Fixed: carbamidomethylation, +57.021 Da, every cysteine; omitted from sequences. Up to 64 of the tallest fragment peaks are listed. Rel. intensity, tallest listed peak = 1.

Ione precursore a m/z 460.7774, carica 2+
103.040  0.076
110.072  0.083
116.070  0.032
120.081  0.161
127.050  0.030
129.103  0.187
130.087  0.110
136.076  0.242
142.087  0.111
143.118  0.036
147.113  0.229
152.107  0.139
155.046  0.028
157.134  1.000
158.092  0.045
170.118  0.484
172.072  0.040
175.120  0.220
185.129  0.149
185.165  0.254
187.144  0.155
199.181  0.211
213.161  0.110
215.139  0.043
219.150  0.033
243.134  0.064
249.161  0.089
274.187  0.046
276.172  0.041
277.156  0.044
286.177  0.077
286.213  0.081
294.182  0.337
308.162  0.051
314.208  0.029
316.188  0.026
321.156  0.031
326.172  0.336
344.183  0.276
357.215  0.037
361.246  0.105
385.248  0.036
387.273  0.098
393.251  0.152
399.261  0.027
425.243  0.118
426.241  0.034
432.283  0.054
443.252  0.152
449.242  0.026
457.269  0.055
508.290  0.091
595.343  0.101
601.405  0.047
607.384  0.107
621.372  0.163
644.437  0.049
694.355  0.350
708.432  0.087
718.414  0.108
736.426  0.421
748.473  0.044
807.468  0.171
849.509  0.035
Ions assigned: 147.11 y(1)+ | 393.25 y(3)+ | 607.38 y(4)+ | 736.43 y(5)+ | 807.47 y(6)+ | 185.13 b(2)+ | 129.10 y(1)-H2O+ | 130.09 y(1)-NH3+ | 718.41 y(5)-H2O+ | 157.13 a(2)+ | 286.18 a(3)+ | 120.08 immonium F
Shortlist:
  LAEK[hydroxyisobutyryl]FVK (65%)
  LAEK[hydroxyisobutyryl]VFK (20%)
  other (15%)
The order of two neighbouring residues is in doubt.

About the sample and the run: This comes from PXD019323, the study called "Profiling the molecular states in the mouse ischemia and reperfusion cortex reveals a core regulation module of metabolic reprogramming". The biological source of the sample is Mus musculus. Proteins were digested with trypsin. How were the spectra acquired? On Q Exactive Plus, using HCD.